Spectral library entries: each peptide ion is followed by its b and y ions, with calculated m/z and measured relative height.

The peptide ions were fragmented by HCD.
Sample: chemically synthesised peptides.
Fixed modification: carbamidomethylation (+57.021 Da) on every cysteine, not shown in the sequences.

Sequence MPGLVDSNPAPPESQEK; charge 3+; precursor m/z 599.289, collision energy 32
147.113 2 y1+;
276.155 1 y2+;
359.174 5 y6++;
399.206 2 b4+;
407.701 30 y7++;
491.246 3 y4+;
498.274 4 b5+;
613.301 3 b6+;
620.289 1 y5+;
699.331 3 y13++;
700.333 3 b7+;
717.341 16 y6+;
814.376 100 b8+;
814.394 100 y7+;
982.466 3 b10+;
982.484 3 y9+

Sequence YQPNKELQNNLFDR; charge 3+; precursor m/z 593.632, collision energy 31
175.119 17 y1+;
290.146 6 y2+;
292.129 33 b2+;
437.214 16 y3+;
550.298 10 y4+;
638.836 17 y10++;
664.341 11 y5+;
695.857 11 y11++;
744.384 100 y12++;
745.375 23 b12++;
778.384 18 y6+;
906.443 15 y7+;
1019.527 20 y8+;
1148.569 15 y9+;
1276.664 5 y10+

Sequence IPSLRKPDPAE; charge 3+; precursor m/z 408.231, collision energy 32
148.060 35 y1+;
219.098 10 y2+;
316.150 57 y3+;
454.272 5 b8++;
463.259 8 y8++;
506.775 14 y9++;
528.230 5 y5+;
555.301 100 y10++;
812.426 4 y7+;
925.510 9 y8+;
1012.542 12 y9+

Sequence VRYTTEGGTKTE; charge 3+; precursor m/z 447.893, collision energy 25
148.060 11 y1+;
239.629 3 y4++;
249.108 7 y2+;
256.177 6 b2+;
260.648 2 b4++;
268.140 6 y5++;
296.650 4 y6++;
311.171 3 b5++;
361.172 1 y7++;
375.693 5 b6++;
377.203 16 y3+;
404.203 1 b7++;
411.696 1 y8++;
419.240 4 b3+;
478.251 13 y4+;
520.288 33 b4+;
535.272 21 y5+;
592.294 100 y6+;
597.809 4 b11++;
621.336 52 b5+;
621.802 2 y11++;
721.336 20 y7+;
750.378 29 b6+;
807.400 4 b7+;
822.384 2 y8+;
864.421 1 b8+;
965.469 1 b9+

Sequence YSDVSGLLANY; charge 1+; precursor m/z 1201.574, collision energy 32
182.081 5 y1+;
251.103 26 b2+;
296.124 28 y2+;
366.130 100 b3+;
367.161 11 y3+;
465.198 28 b4+;
480.245 8 y4+;
552.230 12 b5+;
593.329 3 y5+;
609.251 32 b6+;
722.336 46 b7+;
835.420 12 b8+;
906.457 5 b9+;
1020.500 1 b10+

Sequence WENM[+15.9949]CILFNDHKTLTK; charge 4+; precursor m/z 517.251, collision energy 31
147.113 10 y1+;
248.160 9 y2+;
316.129 5 b2+;
361.245 3 y3+;
364.227 9 y6++;
406.228 2 y10+++;
421.740 3 y7++;
430.172 12 b3+;
462.292 7 y4+;
478.762 18 y8++;
552.296 56 y9++;
577.208 14 b4+;
590.387 5 y5+;
608.838 100 y10++;
665.380 9 y11++;
727.446 13 y6+;
737.238 22 b5+;
745.395 3 y12++;
842.473 7 y7+;
850.322 4 b6+;
940.456 1 y15++;
956.516 11 y8+;
1103.584 3 y9+

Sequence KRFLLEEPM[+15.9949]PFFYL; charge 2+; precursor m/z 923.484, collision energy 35
132.102 16 y1+;
285.203 13 b2+;
295.165 62 y2+;
432.272 5 b3+;
442.234 10 y3+;
458.766 11 b7++;
507.293 48 b8++;
545.356 18 b4+;
580.810 78 b9++;
629.337 26 b10++;
658.440 25 b5+;
686.355 33 y5+;
702.871 35 b11++;
776.405 18 b12++;
787.482 58 b6+;
857.937 5 b13++;
916.525 100 b7+;
930.443 5 y7+;
1013.578 20 b8+;
1160.613 79 b9+;
1404.734 5 b11+

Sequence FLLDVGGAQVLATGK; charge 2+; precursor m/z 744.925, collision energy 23
147.113 2 y1+;
204.134 9 y2+;
261.160 45 b2+;
305.182 13 y3+;
374.244 12 b3+;
376.219 15 y4+;
489.271 27 b4+;
500.793 4 y11++;
558.306 1 y12++;
588.339 34 b5+;
614.848 29 y13++;
645.361 9 b6+;
671.390 4 y14++;
702.382 4 b7+;
716.430 8 y7+;
773.419 3 b8+;
787.467 4 y8+;
844.489 21 y9+;
901.510 100 y10+;
1000.579 26 y11+;
1113.630 3 b11+;
1115.605 31 y12+;
1184.667 3 b12+;
1228.690 21 y13+;
1285.715 2 b13+

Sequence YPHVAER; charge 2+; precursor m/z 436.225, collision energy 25
175.119 5 y1+;
261.123 5 b2+;
304.162 1 y2+;
306.167 100 y5++;
354.693 33 y6++;
375.199 10 y3+;
398.182 2 b3+;
474.267 13 y4+;
497.251 1 b4+;
611.326 17 y5+;
697.330 1 b6+;
708.379 3 y6+

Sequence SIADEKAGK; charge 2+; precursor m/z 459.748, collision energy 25
147.113 1 y1+;
201.123 39 b2+;
204.134 2 y2+;
266.658 1 y5++;
272.160 5 b3+;
275.171 3 y3+;
324.172 1 y6++;
359.690 21 y7++;
387.187 2 b4+;
403.266 3 y4+;
416.232 7 y8++;
516.230 1 b5+;
532.309 8 y5+;
644.325 1 b6+;
647.336 16 y6+;
715.362 1 b7+;
718.373 100 y7+;
772.384 1 b8+;
831.457 1 y8+

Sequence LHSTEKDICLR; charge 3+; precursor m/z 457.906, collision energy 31
175.119 31 y1+;
251.150 67 b2+;
288.203 10 y2+;
338.182 5 b3+;
402.723 12 y6++;
406.201 12 b7++;
448.234 55 y3+;
467.245 9 y7++;
517.769 14 y8++;
561.285 100 y9++;
568.273 6 b5+;
629.814 30 y10++;
676.345 64 y5+;
804.440 12 y6+;
933.482 11 y7+

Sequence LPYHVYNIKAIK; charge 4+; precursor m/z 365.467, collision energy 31
147.113 100 y1+;
211.144 4 b2+;
260.197 7 y2+;
331.234 9 y3+;
343.732 3 y6++;
362.554 8 y9+++;
425.263 4 y7++;
449.259 11 y11+++;
459.329 10 y4+;
474.797 3 y8++;
543.327 16 y9++;
572.413 5 y5+;
624.859 5 y10++;
686.456 4 y6+;
849.519 9 y7+;
948.588 5 y8+

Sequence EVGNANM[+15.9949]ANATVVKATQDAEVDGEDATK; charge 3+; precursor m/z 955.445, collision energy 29
147.113 28 y1+;
229.118 27 b2+;
248.160 35 y2+;
319.198 38 y3+;
434.225 43 y4+;
471.220 22 b5+;
620.289 100 y6+;
735.316 76 y7+;
789.368 67 y15++;
834.384 63 y8+;
838.902 31 y16++;
858.423 21 b17++;
888.437 22 y17++;
938.960 29 y18++;
963.427 38 y9+;
974.479 22 y19++;
1031.500 42 y20++;
1034.464 52 y10+;
1067.019 64 y21++;
1140.537 27 y22++;
1149.491 62 y11+;
1151.534 19 b23++;
1197.558 24 y23++;
1277.549 37 y12+;
1378.597 45 y13+;
1449.634 52 y14+;
1577.729 16 y15+